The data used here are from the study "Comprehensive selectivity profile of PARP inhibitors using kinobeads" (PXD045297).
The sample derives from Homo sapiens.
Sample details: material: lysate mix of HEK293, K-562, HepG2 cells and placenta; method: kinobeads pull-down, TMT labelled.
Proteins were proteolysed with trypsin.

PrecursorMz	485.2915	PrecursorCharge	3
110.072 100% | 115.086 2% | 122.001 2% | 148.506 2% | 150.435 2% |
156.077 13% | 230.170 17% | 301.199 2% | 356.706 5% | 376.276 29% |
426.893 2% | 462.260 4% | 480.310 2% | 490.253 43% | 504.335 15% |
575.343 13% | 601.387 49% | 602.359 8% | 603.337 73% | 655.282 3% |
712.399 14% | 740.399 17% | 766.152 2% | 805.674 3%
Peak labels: 110.072 H immonium; 603.337 b3; 601.387 y3; 490.253 b2; 376.276 y1; 230.170 whole tag; 740.399 b4; 504.335 y2; 712.399 a4; 575.343 a3; 462.260 a2; 301.199 y3++
Rank 1: [+229.1629]-MELHIPQK[+229.1629]
Confidence: confident, 98%
Modified residues: a TMT 6/10/11-plex tag on the N-terminus and a TMT 6/10/11-plex tag on K8 | Error: -0.1 ppm | Matched intensity: 89% | Bonds covered: 6 of 7 | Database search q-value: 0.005 | Source protein: Serine/threonine-protein kinase 35 (STK35, Q8TDR2) | Position in protein: 486-493 | Residues the ladder does not order: M1-E2